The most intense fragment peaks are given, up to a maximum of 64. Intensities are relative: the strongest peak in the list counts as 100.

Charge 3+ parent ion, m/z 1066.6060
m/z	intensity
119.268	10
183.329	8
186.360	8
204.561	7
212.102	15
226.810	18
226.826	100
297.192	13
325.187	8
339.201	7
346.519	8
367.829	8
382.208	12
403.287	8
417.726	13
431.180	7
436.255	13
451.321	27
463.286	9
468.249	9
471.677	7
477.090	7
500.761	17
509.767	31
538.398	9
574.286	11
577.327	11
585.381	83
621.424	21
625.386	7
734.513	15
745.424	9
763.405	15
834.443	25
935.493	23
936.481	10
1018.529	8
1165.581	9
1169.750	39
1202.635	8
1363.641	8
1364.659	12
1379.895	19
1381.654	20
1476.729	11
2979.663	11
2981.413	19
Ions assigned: 451.321 (y1) | 621.424 (y3) | 734.513 (y4) | 1169.750 (y8) | 585.381 (y8++) | 1379.895 (y10) | 463.286 (b2) | 577.327 (b3) | 763.405 (b4) | 834.443 (b5) | 935.493 (b6) | 1165.581 (b8) | 1381.654 (b10) | 1018.529 (b7-H2O) | 1363.641 (b10-H2O) | 1476.729 (b11-H2O) | 212.102 (internal-PGG) | 325.187 (internal-LPGG) | 339.201 (internal-PQI) | 436.255 (internal-LPPQ)
First choice: (tmtpro)-SANWATTEESLPGGLPLPPQILGIK(tmtpro)
Estimated confidence: 99%
Mods: a TMTpro tag on the N-terminus and a TMTpro tag on K25; Precursor neutral mass: 3196.796 Da; Order taken from the database: S1-A2, T7-E8, E9-S10, L11-L15, P16-L17, P18-I21, G23-I24

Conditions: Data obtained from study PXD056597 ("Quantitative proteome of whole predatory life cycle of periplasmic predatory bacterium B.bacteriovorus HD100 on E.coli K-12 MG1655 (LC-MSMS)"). Sample species: Bdellovibrio bacteriovorus HD100. The sample: strain: HD100 and K-12 MG1655; material: cell pellet; genotype: wild type; medium: Ca/HEPES buffer. The proteins underwent trypsin digestion. These spectra were measured on Orbitrap Fusion Lumos.